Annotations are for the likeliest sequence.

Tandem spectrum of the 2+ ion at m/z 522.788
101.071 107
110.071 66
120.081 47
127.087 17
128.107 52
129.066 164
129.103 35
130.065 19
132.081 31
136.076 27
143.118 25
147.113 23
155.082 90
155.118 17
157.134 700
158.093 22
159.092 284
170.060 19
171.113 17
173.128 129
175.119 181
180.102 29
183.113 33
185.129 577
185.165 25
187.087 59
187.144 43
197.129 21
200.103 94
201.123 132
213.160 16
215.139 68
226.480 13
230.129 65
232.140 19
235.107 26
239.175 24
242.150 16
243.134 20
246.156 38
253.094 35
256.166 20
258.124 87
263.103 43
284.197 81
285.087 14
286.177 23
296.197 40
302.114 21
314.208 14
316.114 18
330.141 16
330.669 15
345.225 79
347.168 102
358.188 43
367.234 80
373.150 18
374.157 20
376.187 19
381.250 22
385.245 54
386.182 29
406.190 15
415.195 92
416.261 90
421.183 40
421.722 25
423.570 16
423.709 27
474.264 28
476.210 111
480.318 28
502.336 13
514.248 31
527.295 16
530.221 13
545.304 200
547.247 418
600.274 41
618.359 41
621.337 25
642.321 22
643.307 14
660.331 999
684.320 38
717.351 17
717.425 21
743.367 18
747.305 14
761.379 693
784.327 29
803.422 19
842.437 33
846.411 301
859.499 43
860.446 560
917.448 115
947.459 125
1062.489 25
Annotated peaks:
157.134: a2
158.093: y1-NH3
173.128: internal-VT-CO
175.119: y1
183.113: internal-VT-H2O
185.129: b2
185.165: internal-IV-CO
187.144: internal-TL-CO
197.129: internal-TL-H2O
201.123: internal-VT
213.160: internal-IV
215.139: internal-TL
284.197: b3
286.177: internal-TLA
296.197: internal-IVT-H2O
314.208: internal-IVT
330.141: y3-NH3
330.669: y6++
347.168: y3
367.234: b4-H2O
385.245: b4
421.722: y8-H2O++
476.210: y4
480.318: b5-H2O
530.221: y5-NH3
547.247: y5
642.321: y6-H2O
643.307: y6-NH3
660.331: y6
743.367: y7-H2O
761.379: y7
842.437: y8-H2O
860.446: y8
Call: AIVTLAEGDR
How sure: high
Modifications: none
Formula: C44H77N13O16
Calculated monoisotopic mass: 1043.5611 Da
Matched intensity: 61%
Backbone bonds with an ion: 7 of 9
Source protein: Large ribosomal subunit protein uL23 (rplW, A0A2A2UIP3)
Location: 121-130
Protein's organism: Streptomyces albidoflavus
Precursor neutral mass: 1043.561 Da
Residues the ladder does not order: A1-I2, G8-D9

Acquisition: Protein digestion was performed with trypsin. Fragmentation was carried out by HCD, with Orbitrap Exploris 480 as the instrument.